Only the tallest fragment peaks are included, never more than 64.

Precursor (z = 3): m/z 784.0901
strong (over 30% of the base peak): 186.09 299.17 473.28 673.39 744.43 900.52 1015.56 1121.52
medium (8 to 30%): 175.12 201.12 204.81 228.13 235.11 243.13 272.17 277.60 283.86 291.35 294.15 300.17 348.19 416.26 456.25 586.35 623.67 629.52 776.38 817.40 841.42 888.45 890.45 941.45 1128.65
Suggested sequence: ANIVGPWIENQLDGVASIGVAAR, probability 0.90
Modifications: none
Molecular formula: C104H168N30O32
Error: +1.9 ppm
Matched intensity: 68%
Protein's organism: Mytilus edulis
Neutral mass: 2349.248 Da
Residues the ladder does not order: A1-N2, V4-Q11, G14-V15, S17-I18, V20-A22
Peak assignments: y1+ 175.12, y4+ 416.26, y5+ 473.28, y7+ 673.39, y8+ 744.43, y10+ 900.52, y11+ 1015.56, y12+ 1128.65, b2+ 186.09, b3+ 299.17, y3-NH3+ 300.17, SI internal 201.12, NI internal 228.13, IE internal 243.13

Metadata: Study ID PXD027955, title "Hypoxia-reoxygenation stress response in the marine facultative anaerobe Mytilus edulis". This one is from Mytilus edulis. Conditions of this sample: material: digestive gland mitochondria; extract: phosphoprotein enrichment; treatment: hypoxia-reoxygenation (10 min anoxia, 15 min reoxygenation). The protease used was trypsin. Acquired on Q Exactive.